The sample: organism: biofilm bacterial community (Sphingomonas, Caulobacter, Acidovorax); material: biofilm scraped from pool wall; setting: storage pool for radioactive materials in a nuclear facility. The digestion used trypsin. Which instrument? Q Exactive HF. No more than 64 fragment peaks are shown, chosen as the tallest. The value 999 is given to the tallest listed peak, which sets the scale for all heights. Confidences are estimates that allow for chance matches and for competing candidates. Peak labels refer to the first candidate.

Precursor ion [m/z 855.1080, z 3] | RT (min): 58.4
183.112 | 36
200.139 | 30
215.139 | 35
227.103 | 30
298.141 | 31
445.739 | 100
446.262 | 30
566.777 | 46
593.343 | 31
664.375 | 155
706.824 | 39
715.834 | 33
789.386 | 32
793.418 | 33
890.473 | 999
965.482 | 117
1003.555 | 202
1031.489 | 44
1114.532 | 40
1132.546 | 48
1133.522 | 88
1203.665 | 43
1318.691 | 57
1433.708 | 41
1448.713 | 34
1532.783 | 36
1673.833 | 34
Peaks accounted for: 593.343 (y5), 664.375 (y6 +A), 793.418 (y7 +E), 890.473 (y8 +P), 445.739 (y8++), 1003.555 (y9 +L), 1203.665 (y11 +SL), 1318.691 (y12 +D), 789.386 (b6), 1031.489 (b9 +NGA), 1132.546 (b10 +T), 566.777 (b10++), 1673.833 (b15), 1114.532 (b10-H2O), 715.834 (b13-NH3++), 215.139 (int TL), 227.103 (int PE), 298.141 (int PEA)
Assignment: FREQLDNGATLDSLLPEAFATVR (confidence 90%)
Mods: none; Error: -2.2 ppm; Bonds covered: 10 of 22; Observed mass: 2562.302 Da; Residues whose order the peaks leave open: F1-D6, N7-A9, S13-L14, F19-R23